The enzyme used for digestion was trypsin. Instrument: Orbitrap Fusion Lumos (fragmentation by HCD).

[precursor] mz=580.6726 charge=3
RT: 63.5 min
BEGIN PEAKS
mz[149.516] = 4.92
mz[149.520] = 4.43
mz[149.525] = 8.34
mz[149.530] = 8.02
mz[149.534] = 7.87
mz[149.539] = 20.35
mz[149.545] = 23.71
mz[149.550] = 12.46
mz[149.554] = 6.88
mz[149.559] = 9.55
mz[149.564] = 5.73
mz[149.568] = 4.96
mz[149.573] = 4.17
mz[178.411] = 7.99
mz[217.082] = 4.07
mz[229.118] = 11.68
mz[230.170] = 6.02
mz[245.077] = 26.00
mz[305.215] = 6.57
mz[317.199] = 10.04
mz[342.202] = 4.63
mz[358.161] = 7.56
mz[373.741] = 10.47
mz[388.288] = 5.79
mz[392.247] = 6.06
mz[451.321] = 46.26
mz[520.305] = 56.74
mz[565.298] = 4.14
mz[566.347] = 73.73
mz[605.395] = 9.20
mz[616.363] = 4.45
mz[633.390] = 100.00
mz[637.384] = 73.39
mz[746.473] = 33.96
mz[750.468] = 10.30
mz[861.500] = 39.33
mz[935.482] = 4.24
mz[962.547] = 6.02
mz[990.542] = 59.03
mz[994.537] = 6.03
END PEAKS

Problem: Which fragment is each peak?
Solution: y1 451.321, y2 566.347, y3 637.384, y4 750.468, y6 994.537, b1 392.247, b2 520.305, b3 633.390, b4 746.473, b5 861.500, b6 990.542, b3-NH3 616.363, a3 605.395, a6 962.547, DE-CO internal 217.082, ID internal 229.118, DE internal 245.077, LID internal 342.202, IDE internal 358.161, whole tag 305.215

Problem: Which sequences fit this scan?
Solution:
1. [TMTpro]-SQLIDELADK[TMTpro] (very high, 99%)

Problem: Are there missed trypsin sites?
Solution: No site was missed.